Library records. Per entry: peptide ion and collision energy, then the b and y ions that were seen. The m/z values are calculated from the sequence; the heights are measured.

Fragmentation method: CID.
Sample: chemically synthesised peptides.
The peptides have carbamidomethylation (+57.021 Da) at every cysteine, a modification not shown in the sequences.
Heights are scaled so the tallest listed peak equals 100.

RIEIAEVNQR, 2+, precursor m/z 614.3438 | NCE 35
#1 175.119[4] [y1]
#2 270.192[5] [b2]
#3 303.178[4] [y2]
#4 323.169[3] [y5^2]
#5 399.235[34] [b3]
#6 417.220[6] [y3]
#7 512.319[16] [b4]
#8 516.289[77] [y4]
#9 527.288[3] [b9^2]
#10 583.356[25] [b5]
#11 645.331[9] [y5]
#12 712.399[100] [b6]
#13 716.369[19] [y6]
#14 811.467[42] [b7]
#15 829.453[63] [y7]
#16 925.510[29] [b8]
#17 958.495[24] [y8]
#18 1053.569[24] [b9]
#19 1071.579[42] [y9]

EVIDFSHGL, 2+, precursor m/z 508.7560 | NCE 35
#1 189.123[7] [y2]
#2 229.118[21] [b2]
#3 326.182[16] [y3]
#4 342.202[5] [b3]
#5 394.701[71] [y7^2]
#6 413.214[100] [y4]
#7 414.698[23] [b7^2]
#8 443.209[7] [b8^2]
#9 444.235[2] [y8^2]
#10 457.229[5] [b4]
#11 560.283[57] [y5]
#12 604.298[2] [b5]
#13 675.310[56] [y6]
#14 788.394[38] [y7]
#15 887.462[2] [y8]

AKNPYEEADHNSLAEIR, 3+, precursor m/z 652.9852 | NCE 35
#1 200.139[5] [b2]
#2 244.645[2] [y4^2]
#3 288.203[13] [y2]
#4 314.182[7] [b3]
#5 411.235[2] [b4]
#6 417.246[3] [y3]
#7 470.254[6] [y8^2]
#8 488.283[5] [y4]
#9 527.767[2] [y9^2]
#10 563.286[6] [y10^2]
#11 574.298[2] [b5]
#12 578.257[21] [b10^2]
#13 601.367[3] [y5]
#14 627.807[8] [y11^2]
#15 635.278[28] [b11^2]
#16 678.794[2] [b12^2]
#17 688.399[6] [y6]
#18 692.329[3] [y12^2]
#19 703.341[2] [b6]
#20 735.336[3] [b13^2]
#21 770.855[2] [b14^2]
#22 773.860[6] [y13^2]
#23 802.442[6] [y7]
#24 822.387[63] [y14^2]
#25 832.384[3] [b7]
#26 835.376[17] [b15^2]
#27 879.408[100] [y15^2]
#28 891.918[1] [b16^2]
#29 903.421[1] [b8]
#30 939.501[3] [y8]
#31 943.456[2] [y16^2]
#32 1018.448[3] [b9]
#33 1054.528[1] [y9]
#34 1125.565[2] [y10]
#35 1356.582[2] [b12]

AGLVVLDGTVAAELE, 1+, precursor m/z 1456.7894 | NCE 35
#1 440.287[4] [b5]
#2 553.371[5] [b6]
#3 668.398[10] [b7]
#4 725.419[8] [b8]
#5 732.377[2] [y7]
#6 789.399[4] [y8]
#7 826.467[16] [b9]
#8 904.426[3] [y9]
#9 925.535[24] [b10]
#10 996.572[32] [b11]
#11 1017.510[5] [y10]
#12 1067.609[31] [b12]
#13 1116.578[5] [y11]
#14 1196.652[100] [b13]
#15 1215.647[5] [y12]
#16 1309.736[96] [b14]
#17 1328.731[3] [y13]
#18 1385.752[4] [y14]

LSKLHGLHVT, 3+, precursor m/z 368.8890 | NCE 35
#1 120.066[2] [y1]
#2 201.123[2] [b2]
#3 219.134[2] [y2]
#4 290.184[2] [b5^2]
#5 329.218[3] [b3]
#6 332.182[2] [y6^2]
#7 442.302[1] [b4]
#8 443.767[31] [b8^2]
#9 452.772[100] [y8^2]
#10 493.301[27] [b9^2]
#11 496.288[27] [y9^2]
#12 526.298[3] [y5]

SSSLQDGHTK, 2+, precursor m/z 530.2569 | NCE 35
#1 175.071[12] [b2]
#2 248.160[19] [y2]
#3 262.103[12] [b3]
#4 343.167[6] [y6^2]
#5 375.187[12] [b4]
#6 385.219[6] [y3]
#7 399.709[19] [y7^2]
#8 442.241[38] [y4]
#9 443.225[100] [y8^2]
#10 457.204[19] [b9^2]
#11 486.741[31] [y9^2]
#12 503.246[25] [b5]
#13 557.268[69] [y5]
#14 618.273[12] [b6]
#15 685.326[100] [y6]
#16 798.410[56] [y7]
#17 812.353[31] [b8]
#18 885.442[50] [y8]
#19 913.401[19] [b9]

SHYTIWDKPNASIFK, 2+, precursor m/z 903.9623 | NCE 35
#1 294.181[6] [y2]
#2 388.162[21] [b3]
#3 407.265[2] [y3]
#4 489.209[14] [b4]
#5 494.297[5] [y4]
#6 565.334[4] [y5]
#7 602.293[20] [b5]
#8 603.319[5] [y10^2]
#9 657.317[2] [b11^2]
#10 659.861[2] [y11^2]
#11 679.377[8] [y6]
#12 700.833[5] [b12^2]
#13 710.385[3] [y12^2]
#14 757.375[6] [b13^2]
#15 776.430[59] [y7]
#16 788.373[20] [b6]
#17 791.917[42] [y13^2]
#18 830.910[12] [b14^2]
#19 860.446[7] [y14^2]
#20 904.525[4] [y8]
#21 1019.552[38] [y9]
#22 1031.495[16] [b8]
#23 1205.631[100] [y10]
#24 1242.590[3] [b10]
#25 1313.627[7] [b11]
#26 1318.715[23] [y11]
#27 1400.659[5] [b12]
#28 1419.763[32] [y12]
#29 1513.743[20] [b13]
#30 1582.826[19] [y13]
#31 1660.812[3] [b14]

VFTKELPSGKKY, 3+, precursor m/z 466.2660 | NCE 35
#1 182.081[8] [y1]
#2 219.639[3] [y3^2]
#3 247.144[12] [b2]
#4 248.150[3] [y4^2]
#5 291.666[1] [y5^2]
#6 303.168[1] [b5^2]
#7 310.176[4] [y2]
#8 340.192[34] [y6^2]
#9 348.192[2] [b3]
#10 359.710[2] [b6^2]
#11 396.734[27] [y7^2]
#12 408.237[3] [b7^2]
#13 438.271[2] [y3]
#14 451.753[9] [b8^2]
#15 461.256[1] [y8^2]
#16 476.287[3] [b4]
#17 495.293[5] [y4]
#18 525.303[13] [y9^2]
#19 544.311[2] [b10^2]
#20 575.827[100] [y10^2]
#21 582.325[12] [y5]
#22 605.329[10] [b5]
#23 608.358[27] [b11^2]
#24 649.361[38] [y11^2]
#25 679.377[16] [y6]
#26 718.413[13] [b6]
#27 792.461[2] [y7]
#28 921.504[4] [y8]

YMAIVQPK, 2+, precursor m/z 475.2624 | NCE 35
#1 244.166[13] [y2]
#2 295.111[28] [b2]
#3 366.148[16] [b3]
#4 372.224[4] [y3]
#5 393.731[1] [y7^2]
#6 578.301[3] [b5]
#7 584.377[16] [y5]
#8 655.414[100] [y6]
#9 706.359[3] [b6]
#10 786.454[3] [y7]

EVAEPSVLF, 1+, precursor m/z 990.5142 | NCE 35
#1 429.198[4] [b4]
#2 526.251[6] [b5]
#3 562.324[94] [y5]
#4 613.283[6] [b6]
#5 691.366[14] [y6]
#6 712.351[72] [b7]
#7 762.403[13] [y7]
#8 825.435[100] [b8]

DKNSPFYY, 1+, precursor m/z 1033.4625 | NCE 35
#1 345.145[9] [y2]
#2 358.172[3] [b3]
#3 445.204[10] [b4]
#4 492.213[3] [y3]
#5 542.257[2] [b5]
#6 589.266[64] [y4]
#7 676.298[22] [y5]
#8 689.325[12] [b6]
#9 790.341[10] [y6]
#10 852.389[100] [b7]
#11 918.436[38] [y7]

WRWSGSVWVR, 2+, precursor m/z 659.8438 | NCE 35
#1 274.187[3] [y2]
#2 343.188[23] [b2]
#3 430.214[2] [b7^2]
#4 460.267[8] [y3]
#5 488.754[2] [y8^2]
#6 523.254[5] [b8^2]
#7 529.267[17] [b3]
#8 559.335[5] [y4]
#9 566.804[9] [y9^2]
#10 572.788[4] [b9^2]
#11 616.299[11] [b4]
#12 646.367[9] [y5]
#13 673.320[2] [b5]
#14 703.389[17] [y6]
#15 760.353[5] [b6]
#16 790.421[31] [y7]
#17 859.421[31] [b7]
#18 976.500[100] [y8]
#19 1045.500[28] [b8]
#20 1144.569[34] [b9]

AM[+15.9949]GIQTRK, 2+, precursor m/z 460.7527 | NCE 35
#1 219.080[15] [b2]
#2 276.101[15] [b3]
#3 351.716[31] [y6^2]
#4 387.700[8] [b7^2]
#5 389.185[15] [b4]
#6 404.262[31] [y3]
#7 425.234[46] [y7^2]
#8 532.320[62] [y4]
#9 618.292[31] [b6]
#10 645.404[8] [y5]
#11 702.426[100] [y6]
#12 774.393[15] [b7]

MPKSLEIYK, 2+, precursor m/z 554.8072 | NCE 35
#1 229.101[4] [b2]
#2 276.655[2] [y4^2]
#3 279.159[2] [b5^2]
#4 310.176[9] [y2]
#5 333.197[2] [y5^2]
#6 357.195[8] [b3]
#7 376.713[2] [y6^2]
#8 400.223[2] [b7^2]
#9 423.260[12] [y3]
#10 440.761[100] [y7^2]
#11 444.228[4] [b4]
#12 481.754[10] [b8^2]
#13 489.287[76] [y8^2]
#14 665.387[7] [y5]
#15 686.354[9] [b6]
#16 752.419[44] [y6]
#17 799.438[11] [b7]
#18 880.514[23] [y7]
#19 962.502[14] [b8]
#20 977.567[21] [y8]